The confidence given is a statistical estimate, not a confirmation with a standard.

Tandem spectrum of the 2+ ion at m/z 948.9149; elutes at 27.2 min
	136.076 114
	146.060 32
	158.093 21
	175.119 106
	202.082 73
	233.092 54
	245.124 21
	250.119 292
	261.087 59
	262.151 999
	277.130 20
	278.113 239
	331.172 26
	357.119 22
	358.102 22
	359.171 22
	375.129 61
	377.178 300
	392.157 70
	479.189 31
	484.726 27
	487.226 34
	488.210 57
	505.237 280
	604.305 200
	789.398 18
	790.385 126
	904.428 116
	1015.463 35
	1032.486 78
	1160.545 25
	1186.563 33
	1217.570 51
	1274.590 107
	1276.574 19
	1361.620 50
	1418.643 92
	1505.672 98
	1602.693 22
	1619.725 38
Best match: NYNSGSGGQQNWVQN[Deamidated]SR (99%)
Monoisotopic mass: 1895.8147 Da
Precursor error: +0.3 ppm
Observed mass: 1895.815 Da
Order taken from the database: N1-Y2
Assigned peaks:
- 136.076: imm. Y
- 158.093: y1-NH3
- 175.119: y1
- 202.082: internal NS
- 245.124: y2-NH3
- 250.119: a2
- 261.087: b2-NH3
- 262.151: y2
- 278.113: b2
- 359.171: y3-H2O
- 375.129: b3-NH3
- 377.178: y3
- 392.157: b3
- 479.189: b4
- 487.226: y4-H2O
- 488.210: y4-NH3
- 505.237: y4
- 604.305: y5
- 790.385: y6
- 904.428: y7
- 1015.463: y8-NH3
- 1032.486: y8
- 1160.545: y9
- 1217.570: y10
- 1274.590: y11
- 1361.620: y12
- 1418.643: y13
- 1505.672: y14
- 1602.693: y15-NH3
- 1619.725: y15

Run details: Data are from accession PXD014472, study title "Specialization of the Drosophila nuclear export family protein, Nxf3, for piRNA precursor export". Species sampled: Drosophila melanogaster. Sample details: strain: w1118; material: ovary; genotype: wild type (control); time: 3-5 days old; treatment: Nxf3 immunoprecipitation; extract: anti-Nxf3 immunoprecipitate, on-bead trypsin digest. The digest was prepared with trypsin. The instrument in this experiment was Q Exactive HF; ions were fragmented by HCD.